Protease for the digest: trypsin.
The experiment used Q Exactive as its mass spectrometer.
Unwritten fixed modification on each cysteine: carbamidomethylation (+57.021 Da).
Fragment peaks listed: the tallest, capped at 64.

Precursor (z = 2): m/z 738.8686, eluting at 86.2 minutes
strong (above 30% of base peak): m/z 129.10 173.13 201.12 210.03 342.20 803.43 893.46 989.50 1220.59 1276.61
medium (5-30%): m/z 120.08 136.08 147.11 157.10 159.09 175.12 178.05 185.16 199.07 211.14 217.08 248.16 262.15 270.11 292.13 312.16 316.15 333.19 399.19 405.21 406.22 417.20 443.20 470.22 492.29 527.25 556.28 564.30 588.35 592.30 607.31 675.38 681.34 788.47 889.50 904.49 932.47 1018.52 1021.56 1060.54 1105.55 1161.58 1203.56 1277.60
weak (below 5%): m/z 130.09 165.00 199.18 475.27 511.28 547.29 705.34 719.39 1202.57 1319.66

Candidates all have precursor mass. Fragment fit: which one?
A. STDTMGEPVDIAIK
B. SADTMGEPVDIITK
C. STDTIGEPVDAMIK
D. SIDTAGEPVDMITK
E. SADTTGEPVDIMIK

Candidate D, SIDTAGEPVDMITK.

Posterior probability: 99%
Fragment assignments: 129.10 = y1-H2O+ | 130.09 = y1-NH3+ | 147.11 = y1+ | 173.13 = a2+ | 199.07 = int. DT-H2O | 201.12 = b2+ | 217.08 = int. DT | 248.16 = y2+ | 312.16 = int. PVD | 316.15 = b3+ | 399.19 = b4-H2O+ | 417.20 = b4+ | 443.20 = int. PVDM | 470.22 = b5-H2O+ | 475.27 = y4-NH3+ | 492.29 = y4+ | 527.25 = b6-H2O+ | 556.28 = int. PVDMI | 607.31 = y5+ | 803.43 = y7+ | 932.47 = y8+ | 989.50 = y9+ | 1060.54 = y10+ | 1161.58 = y11+ | 1276.61 = y12+